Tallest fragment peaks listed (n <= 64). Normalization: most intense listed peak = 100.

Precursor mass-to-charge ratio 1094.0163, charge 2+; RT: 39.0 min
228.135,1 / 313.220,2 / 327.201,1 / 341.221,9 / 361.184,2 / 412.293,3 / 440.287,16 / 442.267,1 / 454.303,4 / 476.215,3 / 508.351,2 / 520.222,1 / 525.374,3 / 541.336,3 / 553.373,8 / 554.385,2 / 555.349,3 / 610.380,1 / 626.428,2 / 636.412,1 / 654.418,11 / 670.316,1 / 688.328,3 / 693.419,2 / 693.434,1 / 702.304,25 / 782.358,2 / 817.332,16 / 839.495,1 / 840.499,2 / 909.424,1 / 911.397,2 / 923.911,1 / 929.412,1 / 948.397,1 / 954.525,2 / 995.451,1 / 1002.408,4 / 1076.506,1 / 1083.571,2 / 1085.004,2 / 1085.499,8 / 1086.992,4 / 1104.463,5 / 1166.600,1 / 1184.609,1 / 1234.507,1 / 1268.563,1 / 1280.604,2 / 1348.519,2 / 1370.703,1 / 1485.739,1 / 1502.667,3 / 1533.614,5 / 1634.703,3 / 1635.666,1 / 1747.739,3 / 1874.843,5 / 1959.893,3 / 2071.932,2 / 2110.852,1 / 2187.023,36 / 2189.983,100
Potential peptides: {"GAVLVITGQDETWDPEDDAR": "99%"}
Mods: none
Calculated monoisotopic mass: 2186.0128 Da
Precursor mass error: +2.4 ppm
Intensity explained: 52%
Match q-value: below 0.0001
Protein's organism: Caulobacter vibrioides
Observed mass: 2186.018 Da
Stretches of unproven order: G1-V3, G8-Q9, P15-E16, D18-R20
Fragment ions: y3 +DAR = 361.18, y4 +D = 476.22, y6 +PE = 702.30, y7 +D = 817.33, y9 +TW = 1104.46, y11 +DE = 1348.52, y13 +GQ = 1533.61, y15 +IT = 1747.74, y16++ +V = 923.91, y17 +L = 1959.89, b3 +GAV = 228.14, b4 +L = 341.22, b5 +V = 440.29, b6 +I = 553.37, b7 +T = 654.42, b9 +GQ = 839.50, b10 +D = 954.53, b11 +E = 1083.57, b12 +T = 1184.61, b13 +W = 1370.70, b14 +D = 1485.74, b7-H2O = 636.41, b8-H2O = 693.43, b12-H2O = 1166.60, a5 = 412.29, a6 = 525.37, a7 = 626.43, prec-H2O++ = 1085.00, prec-NH3++ = 1085.50, prec = 2187.02

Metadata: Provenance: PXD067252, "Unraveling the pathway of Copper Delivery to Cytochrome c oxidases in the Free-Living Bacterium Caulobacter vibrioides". The sample analysed here came from Caulobacter vibrioides NA1000. Experimental condition: strain: NA1000; material: whole cells. Enzymatic digestion was performed using trypsin. Spectrometer: timsTOF Pro.